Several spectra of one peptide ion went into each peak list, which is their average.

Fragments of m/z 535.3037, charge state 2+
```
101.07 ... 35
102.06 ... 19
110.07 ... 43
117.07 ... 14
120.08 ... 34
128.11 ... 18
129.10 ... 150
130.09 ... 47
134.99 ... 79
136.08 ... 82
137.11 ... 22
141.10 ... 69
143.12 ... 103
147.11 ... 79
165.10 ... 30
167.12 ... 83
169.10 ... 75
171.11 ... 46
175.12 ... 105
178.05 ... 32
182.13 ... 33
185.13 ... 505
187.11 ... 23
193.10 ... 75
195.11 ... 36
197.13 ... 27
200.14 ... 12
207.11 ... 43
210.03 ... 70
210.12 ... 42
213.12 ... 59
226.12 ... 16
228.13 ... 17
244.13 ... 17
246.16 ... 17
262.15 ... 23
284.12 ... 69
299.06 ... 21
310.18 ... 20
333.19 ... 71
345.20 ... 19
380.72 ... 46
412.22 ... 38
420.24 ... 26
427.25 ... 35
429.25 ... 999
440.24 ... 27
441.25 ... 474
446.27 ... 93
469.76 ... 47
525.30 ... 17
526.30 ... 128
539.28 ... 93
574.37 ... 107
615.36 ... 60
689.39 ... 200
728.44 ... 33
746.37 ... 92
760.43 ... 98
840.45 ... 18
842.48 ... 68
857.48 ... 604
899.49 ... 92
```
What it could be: {"[Acetyl]-GIPADKISAR": "confident, 99%"}
Mods: acetylation on the N-terminus | Chemical formula: C46H80N14O15 | Monoisotopic mass: 1068.5928 Da | Intensity explained: 59% | Backbone bonds with an ion: 8 of 9 | Source protein: Outer membrane protein A (ompA, P0A910) | Taxon: Escherichia coli
Assignments: 429.25 = y_8++, 857.48 = y_8, 185.13 = a_2, 689.39 = y_6, 526.30 = precursor-H2O++, 574.37 = y_5, 175.12 = y_1, 760.43 = y_7, 446.27 = y_4, 169.10 = internal PA, 333.19 = y_3, 141.10 = internal PA-CO, 284.12 = internal PAD, 213.12 = b_2, 380.72 = y_7++, 412.22 = internal PADK, 195.11 = b_2-H2O, 420.24 = y_8-H2O++, 310.18 = b_3, 345.20 = y_6++, 840.45 = y_8-NH3, 244.13 = internal DK, 246.16 = y_2, 525.30 = internal PADKI

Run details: This one is from Escherichia coli. Ions fragmented via HCD.